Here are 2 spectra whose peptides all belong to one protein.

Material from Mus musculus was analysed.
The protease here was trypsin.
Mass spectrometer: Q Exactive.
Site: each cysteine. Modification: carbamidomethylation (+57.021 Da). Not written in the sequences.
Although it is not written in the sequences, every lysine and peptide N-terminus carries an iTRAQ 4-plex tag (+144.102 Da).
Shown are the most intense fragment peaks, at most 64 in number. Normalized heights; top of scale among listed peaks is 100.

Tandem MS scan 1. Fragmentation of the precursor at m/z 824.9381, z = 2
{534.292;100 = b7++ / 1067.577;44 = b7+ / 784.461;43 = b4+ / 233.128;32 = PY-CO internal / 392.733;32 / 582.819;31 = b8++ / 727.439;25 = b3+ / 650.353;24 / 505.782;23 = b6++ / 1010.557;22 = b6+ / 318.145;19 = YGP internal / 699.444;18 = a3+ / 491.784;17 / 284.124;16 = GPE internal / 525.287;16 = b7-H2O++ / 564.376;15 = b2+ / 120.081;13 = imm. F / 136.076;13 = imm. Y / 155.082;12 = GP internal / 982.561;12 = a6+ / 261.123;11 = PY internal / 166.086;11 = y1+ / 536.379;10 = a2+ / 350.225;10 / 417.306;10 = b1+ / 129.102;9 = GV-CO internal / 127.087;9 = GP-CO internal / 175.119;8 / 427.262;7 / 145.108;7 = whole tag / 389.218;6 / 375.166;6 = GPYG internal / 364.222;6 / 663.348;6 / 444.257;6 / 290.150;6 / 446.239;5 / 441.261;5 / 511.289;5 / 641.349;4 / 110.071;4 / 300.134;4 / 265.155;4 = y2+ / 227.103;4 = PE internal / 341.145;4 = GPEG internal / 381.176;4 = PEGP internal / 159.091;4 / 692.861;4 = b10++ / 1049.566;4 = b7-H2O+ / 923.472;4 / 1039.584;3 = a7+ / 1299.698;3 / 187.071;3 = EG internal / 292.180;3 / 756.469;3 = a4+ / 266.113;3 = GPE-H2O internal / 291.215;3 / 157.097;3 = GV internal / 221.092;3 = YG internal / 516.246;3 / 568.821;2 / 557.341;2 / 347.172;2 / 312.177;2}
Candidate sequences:
- KFYGPEGPYGVF, probability 99%

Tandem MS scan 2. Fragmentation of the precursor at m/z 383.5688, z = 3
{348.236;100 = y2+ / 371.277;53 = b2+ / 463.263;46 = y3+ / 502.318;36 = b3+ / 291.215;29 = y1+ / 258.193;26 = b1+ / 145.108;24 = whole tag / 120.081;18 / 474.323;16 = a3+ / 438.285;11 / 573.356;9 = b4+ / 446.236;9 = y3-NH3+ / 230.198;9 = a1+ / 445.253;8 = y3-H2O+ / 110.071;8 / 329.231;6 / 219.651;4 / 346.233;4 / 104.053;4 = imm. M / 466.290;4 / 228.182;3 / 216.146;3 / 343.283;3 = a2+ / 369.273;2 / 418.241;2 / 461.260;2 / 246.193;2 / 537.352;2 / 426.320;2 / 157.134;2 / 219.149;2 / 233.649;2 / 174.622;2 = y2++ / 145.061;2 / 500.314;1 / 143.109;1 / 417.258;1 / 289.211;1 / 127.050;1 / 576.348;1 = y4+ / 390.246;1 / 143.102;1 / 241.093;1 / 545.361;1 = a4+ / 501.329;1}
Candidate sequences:
- ILMAIN[Deamidated]GK, probability 99%

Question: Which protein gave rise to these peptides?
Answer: Membrane-associated progesterone receptor component 1 (Pgrmc1, O55022).

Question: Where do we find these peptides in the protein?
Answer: ILMAINGK (89-96), KFYGPEGPYGVF (105-116).

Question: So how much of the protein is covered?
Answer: Of 195 residues, they cover 20 (10%).